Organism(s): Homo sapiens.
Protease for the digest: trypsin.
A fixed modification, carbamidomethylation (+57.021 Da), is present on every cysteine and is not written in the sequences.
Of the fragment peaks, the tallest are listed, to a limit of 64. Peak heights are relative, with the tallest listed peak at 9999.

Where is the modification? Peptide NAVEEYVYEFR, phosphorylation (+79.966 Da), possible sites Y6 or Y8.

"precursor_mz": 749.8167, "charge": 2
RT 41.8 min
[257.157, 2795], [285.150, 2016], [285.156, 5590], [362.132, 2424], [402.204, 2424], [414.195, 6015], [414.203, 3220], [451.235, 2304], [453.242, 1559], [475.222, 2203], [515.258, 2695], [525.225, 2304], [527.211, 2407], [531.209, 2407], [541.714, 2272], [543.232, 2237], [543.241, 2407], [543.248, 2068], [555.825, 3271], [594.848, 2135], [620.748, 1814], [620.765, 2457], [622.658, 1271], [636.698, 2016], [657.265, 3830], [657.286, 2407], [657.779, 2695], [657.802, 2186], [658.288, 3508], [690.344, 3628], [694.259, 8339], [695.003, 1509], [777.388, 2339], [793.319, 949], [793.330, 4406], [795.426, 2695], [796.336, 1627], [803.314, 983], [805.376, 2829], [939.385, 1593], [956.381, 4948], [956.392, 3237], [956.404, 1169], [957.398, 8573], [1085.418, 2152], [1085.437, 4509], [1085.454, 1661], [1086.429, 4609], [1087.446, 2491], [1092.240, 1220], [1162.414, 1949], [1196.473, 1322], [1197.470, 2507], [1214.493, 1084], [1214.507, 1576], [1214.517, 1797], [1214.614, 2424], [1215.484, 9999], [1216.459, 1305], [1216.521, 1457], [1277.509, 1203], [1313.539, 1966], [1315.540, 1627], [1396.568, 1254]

Y8 fits y_4 at 694.259, y_5 at 793.330 and b_7 at 805.376; the alternative, Y6, fails to. Modification site Y8, peptide NAVEEYVY[Phospho]EFR.

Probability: 0.99
Peaks accounted for: 451.235 (y_3); 694.259 (y_4); 793.330 (y_5); 956.392 (y_6); 1085.437 (y_7); 1214.493 (y_8); 1313.539 (y_9); 657.286 (y_9 2+); 285.156 (b_3); 414.195 (b_4); 543.241 (b_5); 805.376 (b_7); 1196.473 (y_8-H2O); 1197.470 (y_8-NH3); 525.225 (b_5-H2O); 257.157 (a_3)